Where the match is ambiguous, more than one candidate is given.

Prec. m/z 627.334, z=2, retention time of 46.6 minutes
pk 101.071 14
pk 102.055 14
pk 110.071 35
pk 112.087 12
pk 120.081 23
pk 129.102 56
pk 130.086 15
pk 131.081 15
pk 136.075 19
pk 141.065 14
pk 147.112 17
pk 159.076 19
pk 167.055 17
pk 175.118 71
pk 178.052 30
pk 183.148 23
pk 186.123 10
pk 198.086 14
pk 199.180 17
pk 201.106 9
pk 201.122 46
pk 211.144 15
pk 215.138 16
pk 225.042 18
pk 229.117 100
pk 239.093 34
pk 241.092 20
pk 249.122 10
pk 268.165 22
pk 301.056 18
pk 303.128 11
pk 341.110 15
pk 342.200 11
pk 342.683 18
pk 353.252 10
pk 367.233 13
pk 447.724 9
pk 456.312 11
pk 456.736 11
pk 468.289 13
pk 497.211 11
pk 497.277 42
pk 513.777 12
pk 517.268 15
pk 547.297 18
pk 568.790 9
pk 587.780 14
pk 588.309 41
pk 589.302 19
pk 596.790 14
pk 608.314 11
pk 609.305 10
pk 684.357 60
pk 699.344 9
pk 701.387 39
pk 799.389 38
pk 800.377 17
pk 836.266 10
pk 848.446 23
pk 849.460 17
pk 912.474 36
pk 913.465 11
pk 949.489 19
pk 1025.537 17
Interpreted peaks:
ion	m/z
y1+ +R	175.118
y4+ +C[+57.0215]VL	547.297
y5+ +H	684.357
y5++	342.683
y6+ +D	799.389
y7+ +L	912.474
y7++	456.736
y8+ +I	1025.537
b2+ +VE	229.117
b3+ +I	342.200
y7-H2O++	447.724
y9-H2O++	568.790
a2+	201.122
imm(E)	102.055
imm(H)	110.071
imm(R-NH3)	112.087
Peptide call: VEILDHC[+57.0215]VLR (confidence 99%)
Elemental formula: C54H92N16O16S; Theoretical neutral mass: 1252.6598 Da; Cleavages seen: 6 of 9; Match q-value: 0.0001; Protein match: Bifunctional protein GlmU (glmU, A0A0K2GFU2); Protein's organism: Nitrospira moscoviensis; Neutral mass: 1252.653 Da; Residues the ladder does not order: V1-E2, C7-L9
Likely also present: ASGSTFLANVER, charge 2, m/z 626.32; its peaks: b2+ 159.076, b4+ 303.128, y4+ 517.268, y5+ 588.309, y6+ 701.387

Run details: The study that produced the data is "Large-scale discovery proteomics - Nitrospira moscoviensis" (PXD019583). The sample was obtained from Nitrospira moscoviensis. The sample: run type: fraction series; strain: M-1; genome: NZ_CP011801.1; material: cells; medium: NOB mineral salts medium with nitrite; setting: membrane bioreactor, steady state; extract: soluble protein fraction, high pH reversed-phase fractionated; fraction: high pH fraction 4. The enzyme used for digestion was trypsin. What were the spectra measured on? Q Exactive.